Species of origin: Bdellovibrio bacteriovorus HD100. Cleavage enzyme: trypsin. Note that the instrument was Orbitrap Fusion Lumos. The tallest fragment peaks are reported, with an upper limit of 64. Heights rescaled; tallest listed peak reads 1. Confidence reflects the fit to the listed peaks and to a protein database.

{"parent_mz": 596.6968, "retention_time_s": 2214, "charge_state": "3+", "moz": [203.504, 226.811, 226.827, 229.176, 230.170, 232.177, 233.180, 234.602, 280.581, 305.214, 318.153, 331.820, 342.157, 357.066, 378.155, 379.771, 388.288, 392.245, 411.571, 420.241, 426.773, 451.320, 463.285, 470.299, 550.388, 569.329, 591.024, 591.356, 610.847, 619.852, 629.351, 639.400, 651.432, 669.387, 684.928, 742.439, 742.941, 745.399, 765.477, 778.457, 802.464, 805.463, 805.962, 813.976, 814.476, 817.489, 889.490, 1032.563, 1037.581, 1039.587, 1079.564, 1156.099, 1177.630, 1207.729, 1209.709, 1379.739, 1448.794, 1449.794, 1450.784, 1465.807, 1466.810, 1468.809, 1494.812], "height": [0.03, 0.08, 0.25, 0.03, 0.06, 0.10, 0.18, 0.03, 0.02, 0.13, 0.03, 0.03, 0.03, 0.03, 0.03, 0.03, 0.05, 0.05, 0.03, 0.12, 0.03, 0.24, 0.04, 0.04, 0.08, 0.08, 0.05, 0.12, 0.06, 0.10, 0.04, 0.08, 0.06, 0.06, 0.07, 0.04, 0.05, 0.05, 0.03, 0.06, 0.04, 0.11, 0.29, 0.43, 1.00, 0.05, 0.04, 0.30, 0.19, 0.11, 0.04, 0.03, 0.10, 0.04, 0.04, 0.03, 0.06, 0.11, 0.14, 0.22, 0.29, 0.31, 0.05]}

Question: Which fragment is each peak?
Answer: {"305.214": "tag ion", "392.245": "a1", "420.241": "b1", "426.773": "b2^2", "451.320": "y1", "550.388": "y2", "569.329": "b5^2", "591.024": "prec-17^3", "610.847": "b6-18^2", "619.852": "b6^2", "651.432": "y3", "669.387": "b7^2", "684.928": "y7^2", "765.477": "y4"}

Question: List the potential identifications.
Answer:
* [TMTpro]-DK[TMTpro]NGNTVK[TMTpro]: 0.99

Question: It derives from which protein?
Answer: Putative secreted protein (Bd0993, Q6MP71), residues 288 to 295.

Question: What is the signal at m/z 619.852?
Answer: The signal at m/z 619.852 corresponds to b6^2, namely the first 6 residues (DKNGNT), charge 2+.